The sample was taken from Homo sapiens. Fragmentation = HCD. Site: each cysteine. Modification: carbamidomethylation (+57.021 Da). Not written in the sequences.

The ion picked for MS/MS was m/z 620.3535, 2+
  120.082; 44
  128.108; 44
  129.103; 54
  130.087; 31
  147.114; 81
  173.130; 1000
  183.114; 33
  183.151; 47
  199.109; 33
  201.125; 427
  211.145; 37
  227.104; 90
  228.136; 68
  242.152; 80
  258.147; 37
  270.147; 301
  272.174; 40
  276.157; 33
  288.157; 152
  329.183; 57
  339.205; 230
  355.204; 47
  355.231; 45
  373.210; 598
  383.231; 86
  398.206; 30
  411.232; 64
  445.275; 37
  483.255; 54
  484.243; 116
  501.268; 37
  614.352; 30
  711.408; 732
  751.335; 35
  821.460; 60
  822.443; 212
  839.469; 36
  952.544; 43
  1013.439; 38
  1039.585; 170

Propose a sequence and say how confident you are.
SISLQPLQPEK (very strong, 99%)

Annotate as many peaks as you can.
- y1, 147.114
- y2, 276.157
- y3, 373.210
- y4, 501.268
- y5, 614.352
- y6, 711.408
- y7, 839.469
- y8, 952.544
- y9, 1039.585
- b2, 201.125
- b3, 288.157
- y1-H2O, 129.103
- y1-NH3, 130.087
- y2-H2O, 258.147
- y4-H2O, 483.255
- y4-NH3, 484.243
- y7-H2O, 821.460
- y7-NH3, 822.443
- y7-H2O 2+, 411.232
- b2-H2O, 183.114
- b3-H2O, 270.147
- b4-H2O, 383.231
- a2, 173.130
- internal PL-CO, 183.151
- internal PE-CO, 199.109
- internal PL, 211.145
- internal PE, 227.104
- internal LQ, 242.152
- internal SLQ, 329.183
- internal LQP, 339.205

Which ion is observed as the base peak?
The peak at m/z 173.130 is a2: the first 2 residues (SI), charge 1+, minus CO.

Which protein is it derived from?
Izumo sperm-egg fusion protein 1 (IZUMO1, Q8IYV9), residues 277 to 287.